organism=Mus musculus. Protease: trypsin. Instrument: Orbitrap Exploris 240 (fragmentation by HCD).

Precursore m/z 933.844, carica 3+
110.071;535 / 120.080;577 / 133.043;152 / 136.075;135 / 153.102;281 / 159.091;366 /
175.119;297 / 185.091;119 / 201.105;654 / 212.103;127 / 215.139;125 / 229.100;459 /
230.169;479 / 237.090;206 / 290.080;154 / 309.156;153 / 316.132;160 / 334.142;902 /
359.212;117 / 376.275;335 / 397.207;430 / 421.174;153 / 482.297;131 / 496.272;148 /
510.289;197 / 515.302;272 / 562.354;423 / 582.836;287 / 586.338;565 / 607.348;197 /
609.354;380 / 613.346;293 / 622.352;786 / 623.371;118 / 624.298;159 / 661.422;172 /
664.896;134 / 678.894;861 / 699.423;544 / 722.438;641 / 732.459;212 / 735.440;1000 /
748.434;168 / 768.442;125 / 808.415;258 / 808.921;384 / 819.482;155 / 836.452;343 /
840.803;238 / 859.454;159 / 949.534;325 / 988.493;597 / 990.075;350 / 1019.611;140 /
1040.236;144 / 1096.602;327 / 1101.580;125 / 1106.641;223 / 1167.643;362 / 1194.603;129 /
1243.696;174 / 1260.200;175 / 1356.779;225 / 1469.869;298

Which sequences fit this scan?
(+229.16)-EHILPSLSHLLPALDLLEASSPMS
Estimated probability: 99%

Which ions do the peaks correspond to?
110.071 -> imm. H, 230.169 -> tag ion, 237.090 -> y2, 316.132 -> y3-H2O, 334.142 -> y3, 359.212 -> b1, 397.207 -> internal PALD, 421.174 -> y4, 496.272 -> b2, 510.289 -> internal PALDL, 609.354 -> b3, 613.346 -> b9-H2O^2, 622.352 -> b9^2, 623.371 -> internal PALDLL, 678.894 -> b10^2, 722.438 -> b4, 735.440 -> b11^2, 990.075 -> b16^2, 1019.611 -> b7, 1106.641 -> b8, 1243.696 -> b9, 1356.779 -> b10, 1469.869 -> b11

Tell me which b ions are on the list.
b1, b2, b3, b4, b7, b8, b9, b10, b11 and b16.

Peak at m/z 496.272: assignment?
At m/z 496.272: b2, corresponding to the first 2 residues (EH), charge 1+.

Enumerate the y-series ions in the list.
y2, y3 and y4.

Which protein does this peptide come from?
Haloacid dehalogenase-like hydrolase domain-containing protein 3 (Hdhd3, Q9CYW4), residues 228 to 251.